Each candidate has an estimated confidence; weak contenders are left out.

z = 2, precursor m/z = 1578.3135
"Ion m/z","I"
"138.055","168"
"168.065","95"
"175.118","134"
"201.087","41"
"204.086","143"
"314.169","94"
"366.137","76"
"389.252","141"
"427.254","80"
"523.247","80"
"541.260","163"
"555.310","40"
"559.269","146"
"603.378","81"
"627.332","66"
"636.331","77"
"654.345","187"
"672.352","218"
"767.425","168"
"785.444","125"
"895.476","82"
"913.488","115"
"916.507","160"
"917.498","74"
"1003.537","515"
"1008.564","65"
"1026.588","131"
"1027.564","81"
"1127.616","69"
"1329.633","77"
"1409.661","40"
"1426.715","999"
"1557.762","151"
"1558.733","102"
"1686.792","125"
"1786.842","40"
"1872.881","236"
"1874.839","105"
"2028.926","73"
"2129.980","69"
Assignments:
  175.118 y1
  389.252 y3
  603.378 y5
  916.507 y8
  1003.537 y9
  1426.715 y13
  1557.762 y14
  1686.792 y15
  1872.881 y17
  559.269 b6
  672.352 b7
  785.444 b8
  913.488 b9
  1026.588 b10
  1127.616 b11
  541.260 b6-H2O
  654.345 b7-H2O
  767.425 b8-H2O
  895.476 b9-H2O
  1008.564 b10-H2O
  201.087 internal-AE
  314.169 internal-IAE
  427.254 internal-IAEI
Likeliest peptide: GSTIAEILQLTGVSVEMPPNDSPSETITLR
Reliability: 99%
Alternatives: -
Modified residues: none
Chemical formula: C135H227N35O49S
Calculated monoisotopic mass: 3154.6068 Da
Precursor error: +1.8 ppm
Share of listed intensity explained: 75%
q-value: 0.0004
Species: Drosophila melanogaster

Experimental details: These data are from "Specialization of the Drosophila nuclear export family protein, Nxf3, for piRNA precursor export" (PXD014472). Source species: Drosophila melanogaster. Recorded for this sample: strain: w1118; material: ovary; genotype: wild type (control); time: 3-5 days old; treatment: Nxf3 immunoprecipitation; extract: anti-Nxf3 immunoprecipitate, on-bead trypsin digest. Digestion enzyme: trypsin. Spectra were recorded on Q Exactive HF using HCD fragmentation.